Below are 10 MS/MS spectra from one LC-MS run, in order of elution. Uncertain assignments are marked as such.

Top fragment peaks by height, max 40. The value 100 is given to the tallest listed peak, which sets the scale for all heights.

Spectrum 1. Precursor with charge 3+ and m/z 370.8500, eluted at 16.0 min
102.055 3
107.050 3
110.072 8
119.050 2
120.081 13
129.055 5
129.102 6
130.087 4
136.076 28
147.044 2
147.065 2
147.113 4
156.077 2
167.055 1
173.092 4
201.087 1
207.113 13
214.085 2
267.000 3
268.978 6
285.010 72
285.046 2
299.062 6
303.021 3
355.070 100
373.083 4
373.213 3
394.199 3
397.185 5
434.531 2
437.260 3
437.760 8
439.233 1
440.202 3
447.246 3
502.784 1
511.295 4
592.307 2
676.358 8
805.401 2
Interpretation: AYAEGMNRAK
Confidence: highly likely, 90%
Modifications: none
Theoretical neutral mass: 1109.5288 Da
Error: -0.5 ppm
Explained intensity: 21%
Order not fixed by the main ion series: A1-A3, G5-A9
Peak annotations:
136.08	immonium Y
207.11	a2
676.36	y6
129.10	y1-H2O
130.09	y1-NH3
147.11	y1
394.20	y7-H2O^2
102.06	immonium E
805.40	y7

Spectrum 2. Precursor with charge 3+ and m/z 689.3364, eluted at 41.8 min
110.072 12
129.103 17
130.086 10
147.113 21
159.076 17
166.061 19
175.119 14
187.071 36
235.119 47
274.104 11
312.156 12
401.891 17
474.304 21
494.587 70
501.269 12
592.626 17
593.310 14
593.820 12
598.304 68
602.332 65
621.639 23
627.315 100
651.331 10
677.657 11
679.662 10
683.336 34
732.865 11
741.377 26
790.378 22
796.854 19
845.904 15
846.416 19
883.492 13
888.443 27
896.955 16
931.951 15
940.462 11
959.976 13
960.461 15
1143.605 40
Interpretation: GESPVDYDGGRTRSDIVSR
Confidence: highly likely, 90%
Modifications: none
Theoretical neutral mass: 2064.9825 Da
Error: +2.4 ppm
Explained intensity: 57%
Order not fixed by the main ion series: G1-E2, P4-D6, Y7-D8, G9-D15, I16-S18
Peak annotations:
627.32	y17^3
598.30	y16^3
602.33	y11^2
187.07	b2
683.34	precursor-H2O^3
888.44	y16-NH3^2
741.38	y13^2
790.38	y14-NH3^2
474.30	y4
796.85	b15^2
159.08	a2
896.96	y16^2
931.95	y17-NH3^2
175.12	y1
312.16	internal-PVD
593.82	y11-NH3^2
732.87	y13-NH3^2
940.46	y17^2
274.10	b3
651.33	y12-NH3^2

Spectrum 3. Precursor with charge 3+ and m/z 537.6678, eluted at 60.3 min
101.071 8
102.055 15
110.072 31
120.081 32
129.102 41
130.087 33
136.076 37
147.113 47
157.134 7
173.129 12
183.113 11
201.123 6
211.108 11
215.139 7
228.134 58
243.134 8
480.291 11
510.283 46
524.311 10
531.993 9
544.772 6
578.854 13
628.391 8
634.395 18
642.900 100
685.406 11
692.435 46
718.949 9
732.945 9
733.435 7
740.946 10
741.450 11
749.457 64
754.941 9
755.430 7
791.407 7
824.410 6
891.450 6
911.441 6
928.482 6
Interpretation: LNVPVRQQRLLFK
Confidence: highly likely, 90%
Modifications: none
Theoretical neutral mass: 1609.9780 Da
Error: +2.2 ppm
Explained intensity: 60%
Order not fixed by the main ion series: P4-F12
Peak annotations:
642.90	y10^2
749.46	y12^2
228.13	b2
147.11	y1
692.44	y11^2
129.10	y1-H2O
130.09	y1-NH3
120.08	immonium F
741.45	y12-NH3^2+i
211.11	b2-NH3
740.95	y12-NH3^2
531.99	precursor-NH3^3
732.95	b12^2
101.07	immonium Q

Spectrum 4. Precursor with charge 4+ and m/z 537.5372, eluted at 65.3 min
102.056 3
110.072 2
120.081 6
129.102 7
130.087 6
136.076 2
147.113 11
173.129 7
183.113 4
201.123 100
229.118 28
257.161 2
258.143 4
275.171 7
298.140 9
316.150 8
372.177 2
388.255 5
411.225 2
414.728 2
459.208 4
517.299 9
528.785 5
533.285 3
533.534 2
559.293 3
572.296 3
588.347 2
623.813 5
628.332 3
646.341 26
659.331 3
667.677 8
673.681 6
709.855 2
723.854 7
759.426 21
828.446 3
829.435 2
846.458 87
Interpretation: VMCRFRPLNEAEILRGDK
Confidence: highly likely, 90%
Modifications: none
Theoretical neutral mass: 2146.1139 Da
Error: +2.7 ppm
Explained intensity: 16%
Order not fixed by the main ion series: V1-N9, L14-D17
Peak annotations:
147.11	y1
667.68	b17^3
723.85	b12^2
129.10	y1-H2O
130.09	y1-NH3
120.08	immonium F
623.81	b10^2
533.29	precursor-NH3^4
659.33	b11^2
559.29	b9^2
102.06	immonium E
588.35	y5
533.53	precursor-NH3^4+i

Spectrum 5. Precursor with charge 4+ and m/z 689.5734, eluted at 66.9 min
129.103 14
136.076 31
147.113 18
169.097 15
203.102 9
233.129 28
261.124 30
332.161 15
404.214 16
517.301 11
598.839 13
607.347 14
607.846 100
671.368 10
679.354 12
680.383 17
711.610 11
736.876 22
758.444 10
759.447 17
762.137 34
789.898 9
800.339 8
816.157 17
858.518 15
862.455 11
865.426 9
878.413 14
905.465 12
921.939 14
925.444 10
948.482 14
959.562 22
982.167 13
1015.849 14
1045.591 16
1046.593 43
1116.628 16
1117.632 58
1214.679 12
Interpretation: TEGDSPAAALSPQMHQEPVQQDFSGK
Confidence: about even, 60%
Peak annotations:
147.11	y1
332.16	y6-H2O^2
129.10	y1-H2O
921.94	y16^2
878.41	y15^2
203.10	a2
800.34	b9
Further peaks fit a co-eluting peptide: YPASTVQILGAEK [z=2] - b2 261.12, y4 404.21, y5 517.30, y7 758.44, y10 1045.59, y11 1116.63

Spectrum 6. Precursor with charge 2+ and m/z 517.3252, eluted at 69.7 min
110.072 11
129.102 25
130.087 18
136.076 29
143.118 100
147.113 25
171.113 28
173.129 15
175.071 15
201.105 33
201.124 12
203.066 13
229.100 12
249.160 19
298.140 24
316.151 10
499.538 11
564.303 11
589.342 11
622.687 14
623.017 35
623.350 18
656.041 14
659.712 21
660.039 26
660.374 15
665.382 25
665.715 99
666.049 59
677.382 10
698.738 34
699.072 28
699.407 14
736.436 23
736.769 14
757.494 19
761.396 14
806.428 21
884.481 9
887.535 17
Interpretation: YLLRLLDK
Confidence: highly likely, 85%
Modifications: none
Theoretical neutral mass: 1032.6332 Da
Error: +2.6 ppm
Explained intensity: 16%
Order not fixed by the main ion series: Y1-L2, L3-D7
Peak annotations:
136.08	immonium Y
129.10	y1-H2O
147.11	y1
249.16	a2
757.49	y6
130.09	y1-NH3
887.54	b7

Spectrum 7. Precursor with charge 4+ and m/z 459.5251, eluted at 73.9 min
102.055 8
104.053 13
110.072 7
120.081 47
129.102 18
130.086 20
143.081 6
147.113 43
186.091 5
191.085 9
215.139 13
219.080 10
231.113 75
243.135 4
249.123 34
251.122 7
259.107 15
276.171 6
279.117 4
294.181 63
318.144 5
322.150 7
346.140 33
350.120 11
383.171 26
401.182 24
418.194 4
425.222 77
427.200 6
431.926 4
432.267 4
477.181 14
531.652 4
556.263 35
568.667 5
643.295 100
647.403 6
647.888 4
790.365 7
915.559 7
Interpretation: LELSVHLQPITRSTLK
Confidence: highly likely, 90%
Modifications: none
Theoretical neutral mass: 1834.0676 Da
Error: +2.0 ppm
Explained intensity: 24%
Order not fixed by the main ion series: L1-E2, L3-V5, H6-Q8, P9-L15
Peak annotations:
294.18	y5-NH3^2
147.11	y1
130.09	y1-NH3
129.10	y1-H2O
215.14	a2
102.06	immonium E
110.07	immonium H
915.56	y8
531.65	y14^3
431.93	y11^3
243.14	b2
Further peaks fit a co-eluting peptide: EFSMMFK [z=2] - y3 425.22, y4 556.26, y5 643.30, y6 790.37

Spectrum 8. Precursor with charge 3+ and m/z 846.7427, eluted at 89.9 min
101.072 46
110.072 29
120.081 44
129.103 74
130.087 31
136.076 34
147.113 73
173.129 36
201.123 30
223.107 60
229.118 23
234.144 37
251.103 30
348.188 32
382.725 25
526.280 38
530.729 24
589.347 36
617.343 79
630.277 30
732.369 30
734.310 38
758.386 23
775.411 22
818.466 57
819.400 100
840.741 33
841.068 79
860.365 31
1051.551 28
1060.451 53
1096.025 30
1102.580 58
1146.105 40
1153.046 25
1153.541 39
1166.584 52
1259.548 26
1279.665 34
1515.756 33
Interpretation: EAARWMDEAQALDTADRFINSK
Confidence: highly likely, 90%
Modifications: none
Theoretical neutral mass: 2537.1969 Da
Error: +3.7 ppm
Explained intensity: 58%
Order not fixed by the main ion series: E1-D7, Q10-A11, T14-D16, R17-I19
Peak annotations:
841.07	precursor-NH3^3
129.10	y1-H2O
147.11	y1
1060.45	b9
1166.58	y10
101.07	immonium Q
120.08	immonium F
1153.54	b20^2+i
526.28	y9^2
234.14	y2
1279.67	y11
840.74	precursor-H2O^3
348.19	y3
860.37	b7
130.09	y1-NH3
201.12	internal-LD-CO
630.28	b11^2
1096.03	b19^2
1051.55	y9
1259.55	b11
382.73	y6^2
1153.05	b20^2
530.73	b9^2
229.12	internal-LD
775.41	y14^2

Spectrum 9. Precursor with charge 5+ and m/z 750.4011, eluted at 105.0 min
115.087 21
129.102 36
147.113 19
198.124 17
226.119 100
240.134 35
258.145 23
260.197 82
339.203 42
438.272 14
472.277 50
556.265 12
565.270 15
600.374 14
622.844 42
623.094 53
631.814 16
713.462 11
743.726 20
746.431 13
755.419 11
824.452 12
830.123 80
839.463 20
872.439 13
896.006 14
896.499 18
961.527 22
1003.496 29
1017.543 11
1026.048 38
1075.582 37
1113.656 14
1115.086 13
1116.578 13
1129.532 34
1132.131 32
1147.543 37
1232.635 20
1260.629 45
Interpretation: GSIMLDREASSLPQLVEMIADHQIETGLLKPDLK
Confidence: highly likely, 90%
Modifications: none
Theoretical neutral mass: 3746.9587 Da
Error: +2.8 ppm
Explained intensity: 76%
Order not fixed by the main ion series: G1-I3, M4-S11, P13-Q14, A20-D21, H22-I24, E25-L28, P31-D32
Peak annotations:
226.12	internal-PQ
260.20	y2
830.12	y22^3
472.28	y4
1260.63	b12
339.20	internal-LPQ
1026.05	y18^2
1147.54	b11
1075.58	y19^2
129.10	y1-H2O
240.13	b3-H2O
1129.53	b11-H2O
1132.13	y20^2
258.15	b3
961.53	y17^2
839.46	y15^2
1232.64	a12
147.11	y1
198.12	internal-PQ-CO
565.27	b11-H2O^2
600.37	y5
438.27	internal-PQLV
896.01	y16^2
1113.66	y10
746.43	y13^2
1017.54	y18-NH3^2
713.46	y6

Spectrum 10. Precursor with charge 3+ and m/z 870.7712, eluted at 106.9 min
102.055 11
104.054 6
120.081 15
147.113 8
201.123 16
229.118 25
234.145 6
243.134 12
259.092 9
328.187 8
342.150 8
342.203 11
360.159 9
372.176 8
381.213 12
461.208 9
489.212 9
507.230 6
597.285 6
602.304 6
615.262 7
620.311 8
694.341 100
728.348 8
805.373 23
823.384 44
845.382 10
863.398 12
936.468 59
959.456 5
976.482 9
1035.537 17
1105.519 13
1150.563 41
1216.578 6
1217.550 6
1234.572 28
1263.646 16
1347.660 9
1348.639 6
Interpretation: EVMFLNELEEILDVIEPSEFSK
Confidence: almost certain, 99%
Modifications: none
Theoretical neutral mass: 2609.2822 Da
Error: +3.6 ppm
Explained intensity: 94%
Order not fixed by the main ion series: E1-V2, N6-E7, S18-E19
Peak annotations:
694.34	y6
936.47	y8
823.38	y7
1150.56	y10
1234.57	b10
229.12	b2
805.37	y7-H2O
1035.54	y9
1263.65	y11
201.12	a2
120.08	immonium F
1105.52	b9
243.13	internal-EL
863.40	b7
381.21	y3
102.06	a1
342.20	internal-ILD
845.38	b7-H2O
259.09	internal-EE
1347.66	b11
976.48	b8
360.16	b3
489.21	b4-H2O
147.11	y1
620.31	b5
342.15	b3-H2O
328.19	internal-LDV
372.18	internal-ELE
234.15	y2
597.29	y5
104.05	immonium M
602.30	b5-H2O
1217.55	b10-NH3
507.23	b4
959.46	b8-NH3

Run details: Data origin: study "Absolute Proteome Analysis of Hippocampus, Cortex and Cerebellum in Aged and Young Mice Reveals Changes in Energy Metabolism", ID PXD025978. Sample species: Mus musculus. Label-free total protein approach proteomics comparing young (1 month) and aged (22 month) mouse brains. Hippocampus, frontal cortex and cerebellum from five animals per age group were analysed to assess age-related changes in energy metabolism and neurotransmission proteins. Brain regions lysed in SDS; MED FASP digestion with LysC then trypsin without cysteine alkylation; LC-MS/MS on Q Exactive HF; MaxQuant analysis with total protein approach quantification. Recorded for this sample: strain: C57BL/10J; extract: SDS lysate, MED FASP LysC and trypsin digest. Protein digestion was performed with trypsin. Run on Q Exactive HF, fragmented with HCD.